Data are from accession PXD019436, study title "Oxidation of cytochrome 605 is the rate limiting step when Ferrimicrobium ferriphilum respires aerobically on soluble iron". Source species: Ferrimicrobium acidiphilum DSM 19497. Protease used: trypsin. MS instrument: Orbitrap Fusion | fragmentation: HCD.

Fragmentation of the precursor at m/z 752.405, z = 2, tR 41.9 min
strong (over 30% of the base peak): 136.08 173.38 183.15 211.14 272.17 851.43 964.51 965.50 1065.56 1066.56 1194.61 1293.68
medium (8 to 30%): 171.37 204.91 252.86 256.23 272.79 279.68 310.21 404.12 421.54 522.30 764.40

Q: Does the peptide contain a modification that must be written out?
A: None.

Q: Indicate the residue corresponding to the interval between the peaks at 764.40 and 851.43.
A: The distance between the peaks is 87.03, which fits the residue mass of serine (S), 87.03.

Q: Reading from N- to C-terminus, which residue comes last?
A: R (arginine).

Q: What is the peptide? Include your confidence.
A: PLVETISSYLEPR, 99%

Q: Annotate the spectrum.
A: imm Y (136.08), a2 (183.15), b2 (211.14), y2 (272.17), b3 (310.21), b5-18 (522.30), y6 (764.40), y7 (851.43), y8 (964.51), y9 (1065.56), y9+i (1066.56), y10 (1194.61), y11 (1293.68)

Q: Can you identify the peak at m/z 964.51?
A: m/z 964.51 = y8; the last 8 residues (ISSYLEPR), charge 1+.